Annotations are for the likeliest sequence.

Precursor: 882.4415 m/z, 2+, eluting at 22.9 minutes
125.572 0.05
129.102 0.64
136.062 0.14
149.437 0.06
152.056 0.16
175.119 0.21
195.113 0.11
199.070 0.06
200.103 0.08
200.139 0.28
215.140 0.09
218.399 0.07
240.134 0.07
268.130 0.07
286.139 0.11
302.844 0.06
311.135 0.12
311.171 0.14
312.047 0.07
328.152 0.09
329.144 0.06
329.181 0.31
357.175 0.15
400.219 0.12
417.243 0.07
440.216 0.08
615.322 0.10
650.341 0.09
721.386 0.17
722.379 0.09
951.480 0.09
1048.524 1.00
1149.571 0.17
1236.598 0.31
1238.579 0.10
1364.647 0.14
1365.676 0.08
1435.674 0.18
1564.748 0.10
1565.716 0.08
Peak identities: 175.119 (y1 +R), 650.341 (y6), 721.386 (y7 +A), 951.480 (y9 +TE), 1048.524 (y10 +P), 1149.571 (y11 +T), 1236.598 (y12 +S), 1364.647 (y13 +Q), 1435.674 (y14 +A), 1564.748 (y15 +E), 200.139 (b2 +AK), 329.181 (b3 +E), 400.219 (b4 +A), 311.171 (b3-18), 200.103 (internal-AQ), 268.130 (internal-STP-18), 286.139 (internal-STP), 311.135 (internal-EAQ-18), 328.152 (internal-PTE), 329.144 (internal-EAQ)
Candidate: AKEAQSTPTEATTSSVR, confident, 99%
PTMs: none | Chemical formula: C71H122N22O30 | Calculated monoisotopic mass: 1762.8697 Da | Precursor mass error: -0.7 ppm | Explained intensity: 62% | Backbone bonds with an ion: 10 of 16 | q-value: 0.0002 | Measured neutral mass: 1762.868 Da | Order not fixed by the main ion series: A1-K2, T9-E10, T12-V16

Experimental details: Sample conditions: material: conidial surface peptides (trypsin shaving); medium: potato dextrose agar. The protein sample was treated with trypsin for digestion. Instrument for these spectra: Q Exactive HF.